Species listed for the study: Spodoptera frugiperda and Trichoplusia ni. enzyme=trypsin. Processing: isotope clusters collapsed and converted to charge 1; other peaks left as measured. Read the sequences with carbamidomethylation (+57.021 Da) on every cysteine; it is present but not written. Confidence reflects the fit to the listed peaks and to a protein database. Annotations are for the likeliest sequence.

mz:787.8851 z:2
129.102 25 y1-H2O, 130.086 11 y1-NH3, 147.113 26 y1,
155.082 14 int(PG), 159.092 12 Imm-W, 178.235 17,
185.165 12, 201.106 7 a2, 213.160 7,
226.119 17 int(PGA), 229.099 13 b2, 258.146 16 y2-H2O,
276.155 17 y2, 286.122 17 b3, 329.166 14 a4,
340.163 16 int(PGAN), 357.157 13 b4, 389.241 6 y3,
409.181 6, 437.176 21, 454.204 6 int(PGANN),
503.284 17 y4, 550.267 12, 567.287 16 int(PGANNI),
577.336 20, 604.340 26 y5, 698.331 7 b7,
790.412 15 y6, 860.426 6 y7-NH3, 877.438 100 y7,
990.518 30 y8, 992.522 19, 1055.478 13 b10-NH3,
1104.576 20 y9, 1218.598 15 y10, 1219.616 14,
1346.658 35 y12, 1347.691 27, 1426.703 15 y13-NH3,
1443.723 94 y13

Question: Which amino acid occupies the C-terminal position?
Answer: Lysine, K.

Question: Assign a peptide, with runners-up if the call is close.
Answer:
#1 MPGANNISWTNLEK - 99%

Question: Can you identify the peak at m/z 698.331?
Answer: It is b7 at m/z 698.331: the first 7 residues (MPGANNI), charge 1+.

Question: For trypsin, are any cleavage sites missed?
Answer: No missed cleavages.

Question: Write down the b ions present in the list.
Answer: b2, b3, b4 and b7.

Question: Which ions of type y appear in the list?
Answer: y1, y2, y3, y4, y5, y6, y7, y8, y9, y10, y12 and y13.